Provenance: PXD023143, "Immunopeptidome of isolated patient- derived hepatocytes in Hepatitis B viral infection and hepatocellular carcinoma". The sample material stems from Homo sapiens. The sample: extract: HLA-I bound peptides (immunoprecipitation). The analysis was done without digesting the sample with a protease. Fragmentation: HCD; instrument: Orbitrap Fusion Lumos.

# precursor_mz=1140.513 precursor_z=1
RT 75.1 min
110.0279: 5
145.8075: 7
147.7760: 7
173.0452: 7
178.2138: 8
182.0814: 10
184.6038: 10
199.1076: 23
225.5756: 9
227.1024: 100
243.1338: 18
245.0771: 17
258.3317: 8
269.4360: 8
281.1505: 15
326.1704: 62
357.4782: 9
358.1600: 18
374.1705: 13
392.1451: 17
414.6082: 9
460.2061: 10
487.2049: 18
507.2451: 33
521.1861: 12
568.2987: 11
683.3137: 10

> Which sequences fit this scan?
LEDEFPEVY
Confidence: almost certain

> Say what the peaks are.
y1 (182.0814) | b2 (243.1338) | y2 (281.1505) | PEV internal (326.1704) | b3 (358.1600) | EFP internal (374.1705) | DEF internal (392.1451) | b4 (487.2049) | y4 (507.2451) | EDEF internal (521.1861)